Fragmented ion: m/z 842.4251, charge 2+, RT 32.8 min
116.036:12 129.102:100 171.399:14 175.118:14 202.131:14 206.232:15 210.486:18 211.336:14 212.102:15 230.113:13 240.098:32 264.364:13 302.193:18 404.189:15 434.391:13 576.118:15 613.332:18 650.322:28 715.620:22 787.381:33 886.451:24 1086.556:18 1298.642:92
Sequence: QEKPDSIVHFAEQR
Posterior probability: 90%
Modified residues: none | Precursor mass error: -1.2 ppm | Bond coverage: 6 of 13 | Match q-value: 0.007 | Protein match: NAD-dependent epimerase/dehydratase domain-containing protein (PTTT1_LOCUS6303, A0A8J9S0J9) | Taxon: Phaeodactylum tricornutum
Fragment matches: 175.118 (y1), 230.113 (a2), 240.098 (b2-H2O), 650.322 (y5), 787.381 (y6), 886.451 (y7), 1086.556 (y9), 1298.642 (y11)

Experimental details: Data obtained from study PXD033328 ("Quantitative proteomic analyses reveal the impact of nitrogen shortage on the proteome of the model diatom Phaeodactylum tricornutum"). In terms of species, the sample is from Phaeodactylum tricornutum. 20 µg protein stacked in NuPAGE gel, in-gel trypsin digestion, tip-based strong cation exchange into 4 fractions, C18 desalting; nanoLC (Reprosil C18, 140 min gradient) on Q Exactive HF, data-dependent MS/MS. The sample: strain: Pt1 CCMP2561; material: cells; time: 7 days. Digestion was done with trypsin. Tandem mass spectra were obtained on Q Exactive HF by means of HCD fragmentation.